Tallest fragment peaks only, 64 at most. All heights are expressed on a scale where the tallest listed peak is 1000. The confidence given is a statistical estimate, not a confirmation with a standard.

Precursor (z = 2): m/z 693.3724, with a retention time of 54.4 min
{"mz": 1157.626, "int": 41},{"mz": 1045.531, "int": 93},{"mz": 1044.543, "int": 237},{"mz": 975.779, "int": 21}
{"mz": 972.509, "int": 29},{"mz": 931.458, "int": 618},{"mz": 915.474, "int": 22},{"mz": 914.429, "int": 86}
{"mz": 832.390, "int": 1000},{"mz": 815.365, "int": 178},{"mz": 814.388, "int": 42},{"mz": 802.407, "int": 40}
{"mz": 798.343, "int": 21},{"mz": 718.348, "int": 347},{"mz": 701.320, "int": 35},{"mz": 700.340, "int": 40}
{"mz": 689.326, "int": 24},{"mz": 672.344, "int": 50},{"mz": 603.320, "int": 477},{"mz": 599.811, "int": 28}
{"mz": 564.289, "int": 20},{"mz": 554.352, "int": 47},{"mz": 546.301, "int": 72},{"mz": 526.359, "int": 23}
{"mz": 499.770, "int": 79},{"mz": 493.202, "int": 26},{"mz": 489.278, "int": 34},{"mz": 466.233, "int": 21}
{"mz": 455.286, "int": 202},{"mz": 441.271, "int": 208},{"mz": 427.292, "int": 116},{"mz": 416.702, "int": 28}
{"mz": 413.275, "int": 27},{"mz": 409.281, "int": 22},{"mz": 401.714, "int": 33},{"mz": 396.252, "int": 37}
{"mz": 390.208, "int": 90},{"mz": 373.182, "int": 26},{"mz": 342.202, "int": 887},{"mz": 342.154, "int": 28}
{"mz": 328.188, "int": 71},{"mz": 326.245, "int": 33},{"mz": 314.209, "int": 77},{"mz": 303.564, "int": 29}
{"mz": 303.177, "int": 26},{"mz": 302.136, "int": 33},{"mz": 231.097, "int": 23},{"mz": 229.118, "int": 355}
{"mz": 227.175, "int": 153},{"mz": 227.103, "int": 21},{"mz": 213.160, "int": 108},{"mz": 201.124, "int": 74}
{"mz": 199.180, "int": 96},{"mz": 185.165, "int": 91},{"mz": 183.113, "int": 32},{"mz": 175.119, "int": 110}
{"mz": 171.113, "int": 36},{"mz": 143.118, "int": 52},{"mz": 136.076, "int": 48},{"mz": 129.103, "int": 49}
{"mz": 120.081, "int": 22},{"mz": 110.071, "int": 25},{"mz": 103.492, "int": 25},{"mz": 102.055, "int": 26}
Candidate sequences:
1. IDILVNN(+0.98)GGVSQR (99%)
Formula: C58H100N18O21
Theoretical neutral mass: 1384.7310 Da
Share of listed intensity explained: 84%
Bond coverage: 11 of 12
From protein: Dehydrogenase/reductase 7 (DHRS7, A0AAA9SJP4)
Position in protein: 132-144
Protein's organism: Bos taurus
Stretches of unproven order: I1-D2
Assigned peaks: 175.12 is y1; 185.17 is internal LV-CO; 199.18 is internal IL-CO; 201.12 is a2; 213.16 is internal LV; 227.18 is internal IL; 229.12 is b2; 303.18 is y2; 314.21 is a3; 326.25 is internal ILV; 342.20 is b3; 373.18 is y3-NH3; 390.21 is y3; 416.70 is y8++; 427.29 is a4; 441.27 is internal DILV; 455.29 is b4; 466.23 is y9++; 489.28 is y4; 526.36 is a5; 546.30 is y5; 554.35 is b5; 603.32 is y6; 700.34 is y7-H2O; 701.32 is y7-NH3; 718.35 is y7; 815.37 is y8-NH3; 832.39 is y8; 914.43 is y9-NH3; 931.46 is y9; 1044.54 is y10; 1157.63 is y11

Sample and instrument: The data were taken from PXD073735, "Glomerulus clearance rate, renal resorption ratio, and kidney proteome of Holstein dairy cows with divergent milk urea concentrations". Source organism: Bos taurus. The peptides come from proteins digested with trypsin. The data come from Q Exactive HF.